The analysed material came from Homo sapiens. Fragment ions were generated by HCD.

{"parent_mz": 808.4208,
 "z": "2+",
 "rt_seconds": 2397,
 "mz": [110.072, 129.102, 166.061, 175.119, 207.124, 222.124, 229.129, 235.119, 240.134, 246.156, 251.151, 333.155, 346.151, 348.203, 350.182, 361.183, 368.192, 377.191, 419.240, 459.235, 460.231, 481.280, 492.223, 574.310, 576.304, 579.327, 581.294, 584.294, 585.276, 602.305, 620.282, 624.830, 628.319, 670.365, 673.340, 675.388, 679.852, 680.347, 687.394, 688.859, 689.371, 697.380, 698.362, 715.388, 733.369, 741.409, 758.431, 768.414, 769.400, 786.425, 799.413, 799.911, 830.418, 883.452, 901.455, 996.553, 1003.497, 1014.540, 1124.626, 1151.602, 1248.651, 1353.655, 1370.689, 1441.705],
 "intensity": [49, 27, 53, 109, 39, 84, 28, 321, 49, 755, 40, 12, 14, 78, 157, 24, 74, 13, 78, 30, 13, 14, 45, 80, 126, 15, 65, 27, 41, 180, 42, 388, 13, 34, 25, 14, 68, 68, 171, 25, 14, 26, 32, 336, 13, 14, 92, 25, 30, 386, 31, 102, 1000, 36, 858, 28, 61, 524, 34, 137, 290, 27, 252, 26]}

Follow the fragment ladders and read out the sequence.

With a charge of 2+, the precursor at m/z 808.4208 amounts to 1614.827 Da as a neutral molecule.

The y ladder begins at 19.018 (water plus a proton) and is read from the C-terminus:
y1 175.119: +156.101 = R
y2 246.156: +71.037 = A
y3 361.183: +115.027 = D
y4 492.223: +131.040 = M
y5 620.282: +128.059 = Q
y6 733.369: +113.087 = L/I
y7 830.418: +97.049 = P
y8 901.455: +71.037 = A
y9 1014.540: +113.085 = L/I
y10 1151.602: +137.062 = H
y11 1248.651: +97.049 = P
Subtract the last y ion from the whole peptide (MH+): 367.18 = an unassigned stretch

Reading from the N-terminal end, the b series starts at a proton (1.007):
b ion 240.134: +239.127 = an unassigned stretch
b ion 368.192: +128.058 = Q
b ion 602.305: +234.113 = a gap that may be A + Y, or F + S, or H + P (this step gives no order)
b ion 715.388: +113.083 = L/I
b ion 786.425: +71.037 = A
b ion 996.553: +210.128 = a gap that may be L/I + P (this step gives no order)
b ion 1124.626: +128.073 = Q
b ion 1370.689: +246.063 = a gap that may be D + M (this step gives no order)
MH+ minus water minus the last b ion: 227.13 = a gap that may be A + R, or L/I + N, or Q + V (this step gives no order)

That gives [gap 239.127]QPHLAPLQMDAR; these steps do not settle the rest. Any L could be I.

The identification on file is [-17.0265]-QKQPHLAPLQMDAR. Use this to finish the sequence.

Gap 239.127 -> [-17.0265]-QK (239.127)
Calculated mass 1614.830 Da; observed 1614.827 Da.

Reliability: very high
Assigned peaks: 175.12 (y1); 246.16 (y2); 361.18 (y3); 492.22 (y4); 620.28 (y5); 733.37 (y6); 830.42 (y7); 901.46 (y8); 1014.54 (y9); 1151.60 (y10); 576.30 (y10^2+); 1248.65 (y11); 624.83 (y11^2+); 688.86 (y12^2+); 240.13 (b2); 368.19 (b3); 602.31 (b5); 715.39 (b6); 786.43 (b7); 996.55 (b9); 1124.63 (b10); 1370.69 (b12); 229.13 (y2-NH3); 883.45 (y8-H2O); 679.85 (y12-H2O^2+); 680.35 (y12-NH3^2+); 222.12 (b2-H2O); 350.18 (b3-H2O); 584.29 (b5-H2O); 585.28 (b5-NH3); 697.38 (b6-H2O); 698.36 (b6-NH3); 768.41 (b7-H2O); 769.40 (b7-NH3); 1353.66 (b12-NH3); 574.31 (a5); 687.39 (a6); 758.43 (a7); 799.41 (precursor-H2O^2+); 799.91 (precursor-NH3^2+); 207.12 (int PH-CO); 235.12 (int PH); 251.15 (int HL); 348.20 (int PHL); 419.24 (int PHLA); 110.07 (imm(H))